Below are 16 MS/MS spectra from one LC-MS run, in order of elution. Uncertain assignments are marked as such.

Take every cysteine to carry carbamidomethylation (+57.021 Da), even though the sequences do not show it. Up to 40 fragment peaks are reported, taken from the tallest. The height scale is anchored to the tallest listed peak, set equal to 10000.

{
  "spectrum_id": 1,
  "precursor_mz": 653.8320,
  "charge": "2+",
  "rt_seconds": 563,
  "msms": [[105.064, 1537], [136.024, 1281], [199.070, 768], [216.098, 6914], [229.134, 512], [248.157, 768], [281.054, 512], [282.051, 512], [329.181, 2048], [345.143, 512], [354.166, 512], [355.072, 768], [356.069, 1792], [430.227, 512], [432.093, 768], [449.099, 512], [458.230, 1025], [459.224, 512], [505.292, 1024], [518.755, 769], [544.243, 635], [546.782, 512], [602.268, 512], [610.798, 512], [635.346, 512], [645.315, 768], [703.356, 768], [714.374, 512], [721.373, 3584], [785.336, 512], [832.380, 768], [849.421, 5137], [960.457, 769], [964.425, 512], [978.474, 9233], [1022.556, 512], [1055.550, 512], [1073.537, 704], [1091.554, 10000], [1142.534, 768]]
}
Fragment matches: y2 248.157, y5 505.292, y7 721.373, y8 849.421, y9 978.474, y10 1091.554, b2 216.098, b3 329.181, b4 458.230, y7-H2O 703.356, y9-H2O 960.457, y10-H2O 1073.537, b2-NH3 199.070, b7-NH3 785.336, b11-H2O 1142.534, a4 430.227, prec-NH3 2+ 645.315
Leading candidate: SQLEQSEGSLTK, probability 0.90
Mods: none
Molecular formula: C53H91N15O23
Mass error: +6.3 ppm
Matched intensity: 74%
Backbone bonds with an ion: 6 of 11

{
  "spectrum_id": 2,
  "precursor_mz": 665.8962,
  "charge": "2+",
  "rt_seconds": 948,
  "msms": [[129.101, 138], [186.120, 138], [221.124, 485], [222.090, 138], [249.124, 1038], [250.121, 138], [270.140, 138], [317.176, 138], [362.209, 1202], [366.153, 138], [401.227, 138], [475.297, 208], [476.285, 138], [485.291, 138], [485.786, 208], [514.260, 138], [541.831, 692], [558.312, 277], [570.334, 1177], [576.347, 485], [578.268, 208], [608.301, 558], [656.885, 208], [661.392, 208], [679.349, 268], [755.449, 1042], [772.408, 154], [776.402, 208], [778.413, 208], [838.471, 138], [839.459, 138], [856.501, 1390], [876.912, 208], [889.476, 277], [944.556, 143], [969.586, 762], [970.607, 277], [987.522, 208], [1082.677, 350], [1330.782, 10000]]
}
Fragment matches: y5 570.334, y7 755.449, y8 856.501, y9 969.586, y9 2+ 485.291, y10 1082.677, y10 2+ 541.831, b2 249.124, b3 362.209, b4 475.297, b5 576.347, y8-NH3 839.459, y9-H2O 2+ 476.285, a2 221.124, prec-H2O 2+ 656.885, prec 1330.782
Leading candidate: TFLITGKPAQVR, probability 0.90
Mods: none
Molecular formula: C61H103N17O16
Mass error: +0.7 ppm
Matched intensity: 80%
Backbone bonds with an ion: 5 of 11

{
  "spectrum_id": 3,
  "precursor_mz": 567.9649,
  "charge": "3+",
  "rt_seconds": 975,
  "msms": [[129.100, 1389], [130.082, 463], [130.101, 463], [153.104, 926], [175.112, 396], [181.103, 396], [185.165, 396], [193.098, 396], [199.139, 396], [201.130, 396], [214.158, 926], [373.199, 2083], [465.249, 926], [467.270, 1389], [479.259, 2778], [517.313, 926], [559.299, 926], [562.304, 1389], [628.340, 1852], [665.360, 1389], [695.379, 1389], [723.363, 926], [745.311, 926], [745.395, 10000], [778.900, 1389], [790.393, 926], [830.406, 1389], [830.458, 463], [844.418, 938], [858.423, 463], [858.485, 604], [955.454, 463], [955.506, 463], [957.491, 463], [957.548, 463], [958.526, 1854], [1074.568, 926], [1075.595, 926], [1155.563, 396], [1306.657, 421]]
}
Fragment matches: y6 745.395, y6 2+ 373.199, y7 858.485, y9 1074.568, b5 628.340, b7 844.418, b8 957.491, b8 2+ 479.259, y8-H2O 955.506
Leading candidate: RDDIKTDIPMEQLK, probability 0.60

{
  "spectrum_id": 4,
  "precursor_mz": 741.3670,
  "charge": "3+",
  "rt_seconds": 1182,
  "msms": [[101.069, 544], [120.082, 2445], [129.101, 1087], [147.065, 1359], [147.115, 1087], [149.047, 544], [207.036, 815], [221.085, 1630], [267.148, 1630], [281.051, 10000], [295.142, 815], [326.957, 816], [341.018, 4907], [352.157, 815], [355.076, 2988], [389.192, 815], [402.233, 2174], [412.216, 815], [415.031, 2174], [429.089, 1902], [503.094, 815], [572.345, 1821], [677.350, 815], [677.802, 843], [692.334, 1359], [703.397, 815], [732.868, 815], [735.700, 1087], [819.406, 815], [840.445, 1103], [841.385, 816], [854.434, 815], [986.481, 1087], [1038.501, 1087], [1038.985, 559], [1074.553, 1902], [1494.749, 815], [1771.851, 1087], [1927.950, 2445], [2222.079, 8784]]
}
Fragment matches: y1 147.115, y4 402.233, y6 572.345, y8 840.445, y10 1074.553, y13 1494.749, y15 1771.851, y17 1927.950, b2 295.142, b18 2+ 1038.501, y1-H2O 129.101, y8-NH3 2+ 412.216, a2 267.148, prec-NH3 3+ 735.700, prec 2222.079, imm. F 120.082
Leading candidate: FFGVNYKEYPHHMGLPSAK, probability 0.90
Mods: none
Molecular formula: C105H148N26O26S
Mass error: +0.6 ppm
Matched intensity: 44%
Backbone bonds with an ion: 8 of 18

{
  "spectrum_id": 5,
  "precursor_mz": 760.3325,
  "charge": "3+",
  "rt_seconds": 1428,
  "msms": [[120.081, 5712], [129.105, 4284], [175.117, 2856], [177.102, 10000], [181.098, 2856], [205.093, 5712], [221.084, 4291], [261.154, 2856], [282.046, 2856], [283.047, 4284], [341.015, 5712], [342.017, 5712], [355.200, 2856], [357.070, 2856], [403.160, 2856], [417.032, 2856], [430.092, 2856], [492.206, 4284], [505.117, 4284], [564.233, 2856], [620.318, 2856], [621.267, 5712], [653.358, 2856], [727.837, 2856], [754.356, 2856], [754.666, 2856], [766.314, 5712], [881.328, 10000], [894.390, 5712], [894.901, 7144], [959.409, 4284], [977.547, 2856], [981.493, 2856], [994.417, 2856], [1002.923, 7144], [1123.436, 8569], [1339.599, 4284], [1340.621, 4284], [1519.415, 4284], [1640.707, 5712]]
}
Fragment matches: y1 175.117, y6 766.314, y7 881.328, y8 994.417, y9 1123.436, y13 1640.707, y14 2+ 894.390, b5 492.206, b6-H2O 621.267, a2 177.102, prec-NH3 3+ 754.666, imm. F 120.081
Leading candidate: GFASEFPEKYELDDSEMER, probability 0.90
Mods: none
Molecular formula: C99H143N23O37S
Mass error: +0.9 ppm
Matched intensity: 39%
Backbone bonds with an ion: 7 of 18

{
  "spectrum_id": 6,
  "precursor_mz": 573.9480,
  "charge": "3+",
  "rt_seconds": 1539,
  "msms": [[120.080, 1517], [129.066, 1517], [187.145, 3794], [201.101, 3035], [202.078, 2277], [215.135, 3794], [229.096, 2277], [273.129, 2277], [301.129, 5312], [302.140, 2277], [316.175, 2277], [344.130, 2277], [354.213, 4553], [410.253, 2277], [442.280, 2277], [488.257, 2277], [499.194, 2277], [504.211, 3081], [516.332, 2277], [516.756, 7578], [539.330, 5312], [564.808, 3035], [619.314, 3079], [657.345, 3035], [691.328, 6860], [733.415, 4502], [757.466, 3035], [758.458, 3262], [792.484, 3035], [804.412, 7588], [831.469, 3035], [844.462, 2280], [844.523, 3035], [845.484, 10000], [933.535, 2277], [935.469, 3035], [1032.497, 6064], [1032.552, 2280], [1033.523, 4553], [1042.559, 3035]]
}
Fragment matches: y6 691.328, y7 804.412, y9 1032.497, y9 2+ 516.756, b5 504.211, b3-H2O 344.130
Leading candidate: EMTAAIAPMIDDSNLK, probability 0.90
Mods: none
Molecular formula: C72H122N18O26S2
Mass error: +0.2 ppm
Matched intensity: 24%
Backbone bonds with an ion: 4 of 15

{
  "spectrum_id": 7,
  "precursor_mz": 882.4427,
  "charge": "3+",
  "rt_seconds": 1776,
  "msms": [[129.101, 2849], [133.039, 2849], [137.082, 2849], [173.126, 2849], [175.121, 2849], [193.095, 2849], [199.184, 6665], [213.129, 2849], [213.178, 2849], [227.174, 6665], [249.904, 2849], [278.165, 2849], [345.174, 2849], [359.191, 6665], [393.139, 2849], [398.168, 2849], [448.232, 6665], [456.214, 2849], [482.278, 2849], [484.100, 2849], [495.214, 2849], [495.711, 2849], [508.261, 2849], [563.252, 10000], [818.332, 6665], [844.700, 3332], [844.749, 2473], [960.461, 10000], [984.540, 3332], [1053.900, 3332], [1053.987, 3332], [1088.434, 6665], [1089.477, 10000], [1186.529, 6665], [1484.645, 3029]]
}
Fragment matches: y1 175.121, y8 1089.477, y9 1186.529, y15 2+ 960.461
Leading candidate: GTLANIRDYLVSRPYTFDDCIR, probability 0.90
Mods: only the fixed ones
Molecular formula: C116H181N33O36S
Mass error: -0.2 ppm
Matched intensity: 20%
Backbone bonds with an ion: 4 of 21

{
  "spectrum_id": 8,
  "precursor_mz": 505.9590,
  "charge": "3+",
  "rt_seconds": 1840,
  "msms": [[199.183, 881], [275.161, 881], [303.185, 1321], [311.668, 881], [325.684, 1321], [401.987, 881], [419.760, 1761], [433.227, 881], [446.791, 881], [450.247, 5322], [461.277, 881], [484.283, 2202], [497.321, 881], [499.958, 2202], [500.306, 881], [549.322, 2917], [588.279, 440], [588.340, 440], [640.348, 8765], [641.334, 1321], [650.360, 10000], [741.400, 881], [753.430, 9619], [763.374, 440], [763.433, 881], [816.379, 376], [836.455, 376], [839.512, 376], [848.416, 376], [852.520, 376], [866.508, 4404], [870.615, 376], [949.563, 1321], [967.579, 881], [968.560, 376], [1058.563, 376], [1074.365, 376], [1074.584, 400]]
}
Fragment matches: y3 450.247, y4 549.322, y4 2+ 275.161, y5 650.360, y5 2+ 325.684, y6 763.433, b6 640.348, b7 753.430, b8 866.508, b9 2+ 484.283, y3-NH3 433.227, b6-H2O 2+ 311.668, b9-H2O 949.563, prec-H2O 3+ 499.958, internal LTVF 461.277
Leading candidate: TGRPLDILTVFQR, probability 0.90
Mods: none
Molecular formula: C68H114N20O19
Mass error: -1.1 ppm
Matched intensity: 77%
Backbone bonds with an ion: 5 of 12

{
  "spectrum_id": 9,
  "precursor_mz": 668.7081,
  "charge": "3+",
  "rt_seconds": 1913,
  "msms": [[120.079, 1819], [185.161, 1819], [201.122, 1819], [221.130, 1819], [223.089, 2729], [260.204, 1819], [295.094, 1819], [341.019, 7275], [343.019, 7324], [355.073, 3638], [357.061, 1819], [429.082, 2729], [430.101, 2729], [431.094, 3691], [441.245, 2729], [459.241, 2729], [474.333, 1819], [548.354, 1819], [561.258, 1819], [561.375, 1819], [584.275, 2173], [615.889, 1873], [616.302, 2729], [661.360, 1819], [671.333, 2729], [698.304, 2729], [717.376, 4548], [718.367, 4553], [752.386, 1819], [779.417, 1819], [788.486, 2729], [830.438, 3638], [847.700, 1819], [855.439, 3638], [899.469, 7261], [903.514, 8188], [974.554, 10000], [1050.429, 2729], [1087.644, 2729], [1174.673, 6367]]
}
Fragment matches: y4 474.333, y7 788.486, y8 903.514, y9 974.554, y10 1087.644, y11 1174.673, b7 717.376, b8 830.438, b9 2+ 459.241, b9-H2O 899.469, imm. F 120.079
Leading candidate: SRAPGFTLSIADLNSTILK, probability 0.90
Mods: none
Molecular formula: C89H150N24O28
Mass error: -1.3 ppm
Matched intensity: 39%
Backbone bonds with an ion: 7 of 18

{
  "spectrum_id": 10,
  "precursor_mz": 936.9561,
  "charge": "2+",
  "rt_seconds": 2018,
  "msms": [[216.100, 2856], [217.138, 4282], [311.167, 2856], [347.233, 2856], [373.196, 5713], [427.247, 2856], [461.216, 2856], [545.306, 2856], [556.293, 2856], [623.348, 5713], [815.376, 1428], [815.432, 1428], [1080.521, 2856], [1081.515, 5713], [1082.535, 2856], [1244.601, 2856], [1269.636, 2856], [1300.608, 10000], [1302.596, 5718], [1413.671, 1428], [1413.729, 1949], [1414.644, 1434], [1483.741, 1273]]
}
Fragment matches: y3 347.233, y5 623.348, y9 1080.521, y11 1300.608, y12 1413.671, b3 373.196, b5-NH3 556.293, a2 217.138, internal QS 216.100
Leading candidate: MLQSLGYNDLDEFLSK, probability 0.90
Mods: none
Molecular formula: C83H129N19O28S
Mass error: +0.1 ppm
Matched intensity: 50%
Backbone bonds with an ion: 6 of 15

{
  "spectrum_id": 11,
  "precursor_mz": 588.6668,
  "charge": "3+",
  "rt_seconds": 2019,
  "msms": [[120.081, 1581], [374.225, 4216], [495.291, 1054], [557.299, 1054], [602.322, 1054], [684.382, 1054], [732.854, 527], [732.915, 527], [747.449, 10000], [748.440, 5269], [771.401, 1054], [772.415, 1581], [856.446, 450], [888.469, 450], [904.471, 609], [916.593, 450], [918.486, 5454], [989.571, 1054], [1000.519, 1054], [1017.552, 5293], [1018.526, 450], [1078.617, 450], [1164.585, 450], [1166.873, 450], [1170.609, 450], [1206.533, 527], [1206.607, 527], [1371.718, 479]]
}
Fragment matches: y7 747.449, y7 2+ 374.225, y13 2+ 732.915, b5 684.382, b7 918.486, b8 1017.552, b8-NH3 1000.519, imm. F 120.081
Leading candidate: WLRIDSFVPGLYAVK, probability 0.90
Mods: none
Molecular formula: C86H130N20O20
Mass error: +0.9 ppm
Matched intensity: 61%
Backbone bonds with an ion: 4 of 14

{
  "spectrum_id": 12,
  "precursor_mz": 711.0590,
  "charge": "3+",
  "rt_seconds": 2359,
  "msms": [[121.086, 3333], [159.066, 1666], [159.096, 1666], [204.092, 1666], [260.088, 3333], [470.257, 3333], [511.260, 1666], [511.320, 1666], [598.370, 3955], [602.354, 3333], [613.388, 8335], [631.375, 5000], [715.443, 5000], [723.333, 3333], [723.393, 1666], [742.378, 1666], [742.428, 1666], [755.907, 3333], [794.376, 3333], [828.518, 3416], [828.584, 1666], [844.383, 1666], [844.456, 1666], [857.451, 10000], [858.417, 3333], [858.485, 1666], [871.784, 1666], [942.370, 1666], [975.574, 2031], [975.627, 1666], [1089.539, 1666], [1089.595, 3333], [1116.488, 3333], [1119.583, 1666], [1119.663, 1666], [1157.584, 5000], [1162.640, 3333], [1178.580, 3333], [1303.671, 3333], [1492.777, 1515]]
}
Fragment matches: y5 602.354, y6 715.443, y7 828.518, y8 975.574, b5 598.370, b7 742.428, b8 857.451, b12 1303.671, internal SGD 260.088
Leading candidate: RITNLSGDIDAFIINELVK, probability 0.90
Mods: none
Molecular formula: C95H159N25O30
Mass error: -6.2 ppm
Matched intensity: 31%
Backbone bonds with an ion: 7 of 18

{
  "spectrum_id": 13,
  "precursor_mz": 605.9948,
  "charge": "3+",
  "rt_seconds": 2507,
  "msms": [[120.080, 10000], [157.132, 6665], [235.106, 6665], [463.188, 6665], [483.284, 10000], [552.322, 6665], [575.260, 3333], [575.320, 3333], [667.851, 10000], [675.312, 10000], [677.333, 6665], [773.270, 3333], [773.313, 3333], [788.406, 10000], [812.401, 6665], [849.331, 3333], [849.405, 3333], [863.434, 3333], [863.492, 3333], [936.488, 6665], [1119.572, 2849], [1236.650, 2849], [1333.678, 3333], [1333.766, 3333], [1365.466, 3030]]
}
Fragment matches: y5 675.312, y6 788.406, y10 1236.650, y11 1333.678, b5 483.284, b9-H2O 863.492, a2 157.132, internal SF 235.106, imm. F 120.080
Leading candidate: AILNAPTLSFLFYSMK, probability 0.90
Mods: none
Molecular formula: C87H134N18O22S
Mass error: -0.8 ppm
Matched intensity: 45%
Backbone bonds with an ion: 4 of 15

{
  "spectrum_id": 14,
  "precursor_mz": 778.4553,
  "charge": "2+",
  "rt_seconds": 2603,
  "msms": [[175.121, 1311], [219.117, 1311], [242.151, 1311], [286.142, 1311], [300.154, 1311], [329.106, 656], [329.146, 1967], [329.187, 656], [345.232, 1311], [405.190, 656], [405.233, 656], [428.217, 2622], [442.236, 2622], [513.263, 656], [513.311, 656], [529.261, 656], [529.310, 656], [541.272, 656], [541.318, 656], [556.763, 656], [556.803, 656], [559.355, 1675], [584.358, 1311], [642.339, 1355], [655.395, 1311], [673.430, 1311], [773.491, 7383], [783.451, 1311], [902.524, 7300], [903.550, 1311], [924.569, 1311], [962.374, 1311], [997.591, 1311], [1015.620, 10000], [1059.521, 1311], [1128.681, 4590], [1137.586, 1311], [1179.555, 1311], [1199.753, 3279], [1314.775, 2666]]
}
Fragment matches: y1 175.121, y3 345.232, y5 559.355, y7 773.491, y8 902.524, y9 1015.620, y10 1128.681, y11 1199.753, y12 1314.775, b3 242.151, b5 428.217, y9-H2O 997.591, internal AVD 286.142, internal DAL 300.154
Leading candidate: AAVDALLETITLGLR, probability 0.99
Mods: none
Molecular formula: C69H122N18O22
Mass error: -1.3 ppm
Matched intensity: 63%
Backbone bonds with an ion: 9 of 14

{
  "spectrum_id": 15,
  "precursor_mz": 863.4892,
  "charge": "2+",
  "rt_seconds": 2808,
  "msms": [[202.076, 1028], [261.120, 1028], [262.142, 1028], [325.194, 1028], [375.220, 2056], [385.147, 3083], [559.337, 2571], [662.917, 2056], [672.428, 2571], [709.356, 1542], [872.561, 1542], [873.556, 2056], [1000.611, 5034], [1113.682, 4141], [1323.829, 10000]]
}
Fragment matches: y2 262.142, y3 375.220, y5 559.337, y6 672.428, y8 872.561, y9 1000.611, y10 1113.682, y12 1323.829, b4-H2O 385.147, b7-NH3 709.356, a3 261.120
Leading candidate: NSSNPLLQSILAIIDK, probability 0.99
Mods: none
Molecular formula: C76H132N20O25
Mass error: -2.0 ppm
Matched intensity: 85%
Backbone bonds with an ion: 8 of 15

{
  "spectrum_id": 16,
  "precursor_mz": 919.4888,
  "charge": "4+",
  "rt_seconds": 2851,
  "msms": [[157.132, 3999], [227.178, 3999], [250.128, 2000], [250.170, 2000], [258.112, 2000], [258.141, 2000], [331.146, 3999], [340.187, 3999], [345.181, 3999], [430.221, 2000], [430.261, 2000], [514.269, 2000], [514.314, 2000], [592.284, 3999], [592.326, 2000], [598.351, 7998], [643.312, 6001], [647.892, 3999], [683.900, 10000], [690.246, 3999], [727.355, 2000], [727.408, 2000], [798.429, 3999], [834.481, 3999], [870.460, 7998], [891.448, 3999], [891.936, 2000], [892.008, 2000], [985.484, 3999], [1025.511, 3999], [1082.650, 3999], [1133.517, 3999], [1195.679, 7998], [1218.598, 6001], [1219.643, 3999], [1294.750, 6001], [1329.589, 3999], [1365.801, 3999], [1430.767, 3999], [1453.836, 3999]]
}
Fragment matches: y5 643.312, y8 985.484, y11 1329.589, y15 2+ 891.448, b11 1195.679, b11 2+ 598.351, b12 1294.750, b12 2+ 647.892, b13 1365.801, b17 2+ 834.481, internal LPE 340.187, internal SSGI 345.181, internal RPFL 514.314
Leading candidate: VLDPSRPFLGLVAASSGILPEILESQDLNYKGEF, probability 0.60

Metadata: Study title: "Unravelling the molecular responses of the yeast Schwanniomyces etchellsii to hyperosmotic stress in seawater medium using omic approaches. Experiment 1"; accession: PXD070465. Conditions of this sample: organism: Schwanniomyces etchellsii; strain: CECT 11406; material: yeast cells. Proteolysis was carried out with trypsin. Acquired on TripleTOF 6600+.